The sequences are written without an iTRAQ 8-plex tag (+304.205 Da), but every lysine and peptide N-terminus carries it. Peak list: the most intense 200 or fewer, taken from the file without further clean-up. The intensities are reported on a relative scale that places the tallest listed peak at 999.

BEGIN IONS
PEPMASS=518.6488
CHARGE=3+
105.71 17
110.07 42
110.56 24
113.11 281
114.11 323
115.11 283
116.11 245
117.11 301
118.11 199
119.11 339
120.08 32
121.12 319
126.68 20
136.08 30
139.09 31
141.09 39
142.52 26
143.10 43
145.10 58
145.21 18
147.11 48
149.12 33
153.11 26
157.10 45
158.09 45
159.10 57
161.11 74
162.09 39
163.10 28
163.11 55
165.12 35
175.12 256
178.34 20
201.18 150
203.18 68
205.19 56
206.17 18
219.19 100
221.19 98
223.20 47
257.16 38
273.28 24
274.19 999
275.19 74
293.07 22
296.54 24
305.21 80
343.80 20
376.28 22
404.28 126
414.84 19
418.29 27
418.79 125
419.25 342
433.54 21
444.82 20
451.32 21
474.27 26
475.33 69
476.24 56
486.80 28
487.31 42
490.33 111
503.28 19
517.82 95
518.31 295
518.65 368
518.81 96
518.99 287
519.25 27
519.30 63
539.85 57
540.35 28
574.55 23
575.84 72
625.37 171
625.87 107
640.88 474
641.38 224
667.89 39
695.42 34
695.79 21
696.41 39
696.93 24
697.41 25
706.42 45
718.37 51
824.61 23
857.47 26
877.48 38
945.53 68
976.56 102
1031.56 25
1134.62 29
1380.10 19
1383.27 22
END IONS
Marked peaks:
175.12: y1
274.19: y2
476.24: y4
718.37: y6
575.84: y7²⁺
404.28: b1
418.79: b2²⁺
475.33: b3²⁺
539.85: b4²⁺
640.88: b6²⁺
158.09: y1-NH3
257.16: y2-NH3
376.28: a1
518.65: precursor³⁺
305.21: whole tag
113.11: tag reporter
114.11: tag reporter
115.11: tag reporter
116.11: tag reporter
117.11: tag reporter
118.11: tag reporter
119.11: tag reporter
121.12: tag reporter
275.19: y2 isotope
518.99: precursor³⁺ isotope
540.35: b4²⁺ isotope
641.38: b6²⁺ isotope
Suggested sequence: VKIESDVR
Reliability: strong, 90%
Other candidates: none
Modifications: only the fixed ones; Precursor mass error: -9.8 ppm; Matched intensity: 61%; Cleavages seen: 6 of 7; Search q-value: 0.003; From protein: ABC transporter domain-containing protein (PHATRDRAFT_31433, B7FRB6); Species: Phaeodactylum tricornutum; Order taken from the database: S5-D6

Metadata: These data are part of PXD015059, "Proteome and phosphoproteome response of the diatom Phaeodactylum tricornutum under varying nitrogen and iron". The sample derives from Phaeodactylum tricornutum. Experimental condition: material: cells. Enzyme used for proteolysis: trypsin. Mass spectrometer: LTQ Orbitrap Velos.